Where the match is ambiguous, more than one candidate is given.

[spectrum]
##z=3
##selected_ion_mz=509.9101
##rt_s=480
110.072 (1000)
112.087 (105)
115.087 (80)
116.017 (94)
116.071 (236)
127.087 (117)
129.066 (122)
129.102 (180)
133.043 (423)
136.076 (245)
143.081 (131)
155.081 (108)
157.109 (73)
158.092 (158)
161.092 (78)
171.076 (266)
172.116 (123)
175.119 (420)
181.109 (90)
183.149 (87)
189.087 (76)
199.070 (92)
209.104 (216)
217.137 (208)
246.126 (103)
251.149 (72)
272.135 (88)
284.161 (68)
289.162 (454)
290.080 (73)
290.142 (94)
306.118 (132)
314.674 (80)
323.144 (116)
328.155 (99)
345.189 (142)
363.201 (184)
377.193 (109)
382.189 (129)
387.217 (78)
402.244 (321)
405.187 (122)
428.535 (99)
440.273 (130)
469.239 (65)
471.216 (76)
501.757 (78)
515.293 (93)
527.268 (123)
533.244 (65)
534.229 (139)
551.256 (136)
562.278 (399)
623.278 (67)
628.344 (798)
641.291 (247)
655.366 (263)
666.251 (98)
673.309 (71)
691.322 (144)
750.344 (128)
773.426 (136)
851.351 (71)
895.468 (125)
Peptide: MLHACTSEGSAHRK
Confidence: possible, 40%
Could also be: anything else [possible, 60%]
Measured neutral mass: 1526.708 Da
Peak labels:
110.072: Imm-H
112.087: Imm-R-NH3
129.102: y1-H2O
217.137: a2
382.189: b3
428.535: y12 3+
440.273: y3
655.366: y6
691.322: b13 2+

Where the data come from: Sample source (organism): Homo sapiens. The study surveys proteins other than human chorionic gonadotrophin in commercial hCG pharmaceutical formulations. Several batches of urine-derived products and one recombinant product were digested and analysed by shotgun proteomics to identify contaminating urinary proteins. Peptides were produced with trypsin as the protease. Spectra were recorded on Q Exactive using HCD fragmentation.